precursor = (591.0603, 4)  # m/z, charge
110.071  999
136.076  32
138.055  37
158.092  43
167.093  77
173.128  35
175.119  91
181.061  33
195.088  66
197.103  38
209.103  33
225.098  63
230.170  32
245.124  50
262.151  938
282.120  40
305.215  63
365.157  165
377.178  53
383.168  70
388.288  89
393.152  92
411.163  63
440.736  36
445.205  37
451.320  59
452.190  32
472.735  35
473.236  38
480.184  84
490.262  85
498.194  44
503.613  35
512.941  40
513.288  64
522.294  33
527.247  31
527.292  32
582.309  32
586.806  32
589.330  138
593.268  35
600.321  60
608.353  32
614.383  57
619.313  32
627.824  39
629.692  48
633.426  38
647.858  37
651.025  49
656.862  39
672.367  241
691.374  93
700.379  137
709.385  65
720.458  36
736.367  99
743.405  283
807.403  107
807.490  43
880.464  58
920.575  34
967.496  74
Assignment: ESGHSLK(tmtpro)SSLSHAM(ox)VIDSR [0.99]
Modifications: a TMTpro tag on K7 and oxidation on M14
Precursor error: +1.8 ppm
Share of listed intensity explained: 81%
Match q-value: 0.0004
Protein: Sorting and assembly machinery component 50 homolog (Samm50, Q8BGH2)
Taxon: Mus musculus
Interpreted peaks: 110.07 = imm. H; 158.09 = y(1)-NH3; 167.09 = internal-GH-CO; 175.12 = y(1); 195.09 = internal-GH; 197.10 = internal-HS-CO; 209.10 = internal-HA; 225.10 = internal-HS; 245.12 = y(2)-NH3; 262.15 = y(2); 282.12 = internal-SGH; 305.22 = cleaved tag; 377.18 = y(3); 383.17 = a(4); 393.15 = b(4)-H2O; 411.16 = b(4); 440.74 = y(8)-CH4SO²⁺; 472.74 = y(8)²⁺; 473.24 = y(4)-NH3; 480.18 = b(5)-H2O; 490.26 = y(4); 498.19 = b(5); 513.29 = b(7)-H2O²⁺; 522.29 = b(7)²⁺; 586.81 = p-NH3⁴⁺; 589.33 = y(5); 593.27 = b(6)-H2O; 600.32 = b(9)-H2O²⁺; 633.43 = internal-SLK(tmtpro); 651.03 = y(15)³⁺; 656.86 = b(10)-H2O²⁺; 672.37 = y(6)-CH4SO; 700.38 = b(11)-H2O²⁺; 709.39 = b(11)²⁺; 720.46 = internal-SLK(tmtpro)S; 736.37 = y(6); 743.41 = y(7)-CH4SO; 807.40 = y(7); 880.46 = y(8)-CH4SO; 967.50 = y(9)-CH4SO

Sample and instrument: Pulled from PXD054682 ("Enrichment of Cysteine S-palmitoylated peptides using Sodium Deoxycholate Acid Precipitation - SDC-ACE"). Organisms in this study: Acyrthosiphon pisum and Mus musculus. The study introduces SDC-ACE, an enrichment method for S-palmitoylated peptides based on their co-precipitation with sodium deoxycholate under acidic conditions. It is applied to mouse brain, to six mouse tissues compared by TMTpro labelling, and to brains of diabetic db/db mice versus wild type. The proteins underwent trypsin digestion. Fragmented using HCD.